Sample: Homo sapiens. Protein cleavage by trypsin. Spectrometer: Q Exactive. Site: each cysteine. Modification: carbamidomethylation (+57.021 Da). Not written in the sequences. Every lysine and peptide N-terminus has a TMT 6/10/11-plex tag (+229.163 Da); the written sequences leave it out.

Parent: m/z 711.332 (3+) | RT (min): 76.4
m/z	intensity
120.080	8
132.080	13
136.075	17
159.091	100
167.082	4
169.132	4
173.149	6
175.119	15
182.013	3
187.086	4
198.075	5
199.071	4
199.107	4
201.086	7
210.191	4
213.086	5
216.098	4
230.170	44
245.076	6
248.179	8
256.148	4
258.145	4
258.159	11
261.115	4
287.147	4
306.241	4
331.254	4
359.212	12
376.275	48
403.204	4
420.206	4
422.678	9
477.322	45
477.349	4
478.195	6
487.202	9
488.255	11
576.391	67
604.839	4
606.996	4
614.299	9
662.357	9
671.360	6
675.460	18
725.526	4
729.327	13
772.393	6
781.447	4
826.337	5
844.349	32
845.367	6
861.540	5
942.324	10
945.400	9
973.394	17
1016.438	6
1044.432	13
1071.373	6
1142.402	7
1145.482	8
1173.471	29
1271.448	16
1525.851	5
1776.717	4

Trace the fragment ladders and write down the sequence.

The precursor at m/z 711.332, charge 3+, has a neutral mass of 2130.974 Da.

y ions read from the C-terminal end; the starting point is water plus a proton (19.018):
y1 376.275: +357.257 = K(+229.16)
y2 477.322: +101.047 = T
y3 576.391: +99.069 = V
y4 675.460: +99.069 = V
y5 861.540: +186.080 = W
Delta (MH+ - last y): 1270.44 = an unassigned stretch

b fragments, read from the N-terminus, starting with one proton (1.007):
b1 359.212: +358.205 = E with the terminal +229.16
b2 488.255: +129.043 = E
b 942.324: +454.069 = an unassigned stretch
b 1071.373: +129.049 = E
b 1142.402: +71.029 = A
b 1271.448: +129.046 = E

These steps get as far as EE[454.069 Da]EAEWVVTK, leaving the gaps open.

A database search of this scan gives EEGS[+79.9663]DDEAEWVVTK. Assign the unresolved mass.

454.069 = GS[+79.9663]DD (calculated 454.074)
Peptide mass: 2130.976 Da (calculated).

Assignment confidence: 0.99
Interpreted peaks: {"159.091": "immonium W", "201.086": "int(EA)", "230.170": "cleaved tag", "245.076": "int(DE)", "359.212": "b1", "376.275": "y1", "477.322": "y2", "488.255": "b2", "576.391": "y3", "614.299": "b4-H3PO4", "675.460": "y4", "729.327": "b5-H3PO4", "844.349": "b6-H3PO4", "861.540": "y5", "942.324": "b6", "973.394": "b7-H3PO4", "1044.432": "b8-H3PO4", "1071.373": "b7", "1142.402": "b8", "1173.471": "b9-H3PO4", "1271.448": "b9"}